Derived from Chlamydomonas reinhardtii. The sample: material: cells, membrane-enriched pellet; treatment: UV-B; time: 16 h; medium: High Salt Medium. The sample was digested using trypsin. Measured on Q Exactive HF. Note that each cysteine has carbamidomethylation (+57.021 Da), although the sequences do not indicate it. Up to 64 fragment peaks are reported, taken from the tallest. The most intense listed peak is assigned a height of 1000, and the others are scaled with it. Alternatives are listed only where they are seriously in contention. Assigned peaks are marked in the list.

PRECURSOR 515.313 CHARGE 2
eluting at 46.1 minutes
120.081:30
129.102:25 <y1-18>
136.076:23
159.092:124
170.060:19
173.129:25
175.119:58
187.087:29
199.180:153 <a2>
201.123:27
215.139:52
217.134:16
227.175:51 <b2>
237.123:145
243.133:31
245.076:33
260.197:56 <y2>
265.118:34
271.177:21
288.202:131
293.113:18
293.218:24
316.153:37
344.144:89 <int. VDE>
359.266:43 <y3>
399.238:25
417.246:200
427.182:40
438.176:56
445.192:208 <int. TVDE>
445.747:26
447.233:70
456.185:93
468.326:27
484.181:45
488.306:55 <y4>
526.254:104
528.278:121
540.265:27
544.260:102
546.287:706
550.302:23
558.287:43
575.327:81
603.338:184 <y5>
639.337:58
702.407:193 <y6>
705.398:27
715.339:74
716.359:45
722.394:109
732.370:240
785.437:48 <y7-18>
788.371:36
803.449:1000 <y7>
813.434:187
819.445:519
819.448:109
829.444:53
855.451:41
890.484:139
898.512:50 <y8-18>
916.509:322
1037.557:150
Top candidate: ILTVDEVLK
Confidence: 0.99
Mods: none; Elemental formula: C47H84N10O15; Intensity explained: 31%; Bonds covered: 6 of 8; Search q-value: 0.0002; From protein: S1 motif domain-containing protein (CHLRE_03g148950v5, A8J2S3); Protein's organism: Chlamydomonas reinhardtii; Stretches of unproven order: L8-K9
Probably mixed in: TYEIFAPFKGTGGR (3+, m/z 515.27): y1 175.119, b2 265.118, y5 447.233, y6 575.327, y7 722.394, y8 819.448, y9 890.484, y10 1037.557